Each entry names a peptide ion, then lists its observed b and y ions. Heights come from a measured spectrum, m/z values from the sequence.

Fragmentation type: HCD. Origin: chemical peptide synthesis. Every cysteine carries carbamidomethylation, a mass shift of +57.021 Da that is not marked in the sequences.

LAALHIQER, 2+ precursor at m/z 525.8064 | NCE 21
175.1190 79 (y1) / 185.1284 191 (b2) / 256.1656 392 (b3) / 304.1616 44 (y2) / 341.6852 225 (y5^2) / 369.2496 142 (b4) /
398.2272 235 (y6^2) / 432.2201 206 (y3) / 433.7458 999 (y7^2) / 469.2643 514 (y8^2) / 506.3085 246 (b5) / 545.3042 369 (y4) /
619.3926 139 (b6) / 682.3631 739 (y5) / 747.4512 33 (b7) / 795.4471 149 (y6) / 866.4843 193 (y7) / 876.4938 89 (b8)

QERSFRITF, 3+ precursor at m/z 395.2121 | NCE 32
166.0863 999 (y1) / 267.1339 272 (y2) / 402.7092 347 (b6^2) / 414.2096 11 (b3) / 459.2512 71 (b7^2) / 463.7640 174 (y7^2) /
509.7751 114 (b8^2) / 528.2853 432 (y8^2) / 536.3191 182 (y4) / 648.3100 224 (b5) / 683.3875 94 (y5)

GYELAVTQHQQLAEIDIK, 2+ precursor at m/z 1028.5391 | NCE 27
260.1969 810 (y2) / 350.1347 272 (b3) / 375.2238 281 (y3) / 534.2559 415 (b5) / 633.3243 469 (b6) / 688.3876 342 (y6) /
712.3806 285 (y12^2) / 797.4334 320 (y14^2) / 853.9754 405 (y15^2) / 1057.5887 288 (y9) / 1194.6477 456 (y10) / 1255.6066 422 (b11) /
1423.7540 905 (y12) / 1568.7704 440 (b14) / 1796.8813 999 (b16)

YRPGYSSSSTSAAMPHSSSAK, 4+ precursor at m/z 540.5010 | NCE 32
147.1128 223 (y1) / 320.1717 170 (b2) / 357.1825 304 (y7^2) / 362.6743 155 (b6^2) / 406.1903 142 (b7^2) / 422.7027 85 (y8^2) /
449.7063 49 (b8^2) / 458.2213 129 (y9^2) / 474.2459 144 (b4) / 479.2460 165 (y5) / 493.7398 159 (y10^2) / 537.2559 280 (y11^2) /
587.7797 114 (y12^2) / 616.3049 106 (y6) / 631.2957 65 (y13^2) / 637.3093 275 (b5) / 674.8117 61 (y14^2) / 713.3577 999 (y7) /
724.3413 274 (b6) / 811.3734 132 (b7) / 844.3982 105 (y8) / 898.4053 140 (b8) / 915.4353 165 (y9) / 985.4374 56 (b9) /
986.4724 115 (y10)

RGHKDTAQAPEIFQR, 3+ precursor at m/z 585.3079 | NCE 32
175.1190 63 (y1) / 214.1299 15 (b2) / 240.1455 29 (b4^2) / 297.6590 48 (b5^2) / 303.1775 32 (y2) / 348.1828 49 (b6^2) /
351.1888 122 (b3) / 383.7014 157 (b7^2) / 395.2163 464 (y6^2) / 447.7307 166 (b8^2) / 450.2459 128 (y3) / 479.2837 42 (b4) /
483.2492 322 (b9^2) / 531.7756 24 (b10^2) / 563.3300 200 (y4) / 594.3107 87 (b5) / 596.2969 40 (b11^2) / 652.8389 16 (b12^2) /
692.3726 157 (y5) / 695.3583 20 (b6) / 702.3675 7 (y12^2) / 726.3731 7 (b13^2) / 766.3954 77 (b7) / 770.8970 4 (y13^2) /
789.4254 999 (y6) / 860.4625 263 (y7) / 894.4540 63 (b8) / 965.4911 135 (b9) / 988.5211 86 (y8) / 1059.5582 21 (y9) /
1160.6058 12 (y10) / 1275.6328 5 (y11)

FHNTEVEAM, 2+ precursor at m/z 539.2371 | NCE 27
150.0583 999 (y1) / 221.0954 633 (y2) / 285.1346 114 (b2) / 350.1380 31 (y3) / 364.6718 58 (b6^2) / 399.1775 71 (b3) /
429.1931 106 (b7^2) / 464.7116 53 (b8^2) / 500.2252 44 (b4) / 629.2678 399 (b5) / 728.3362 529 (b6) / 857.3788 782 (b7) /
928.4159 462 (b8)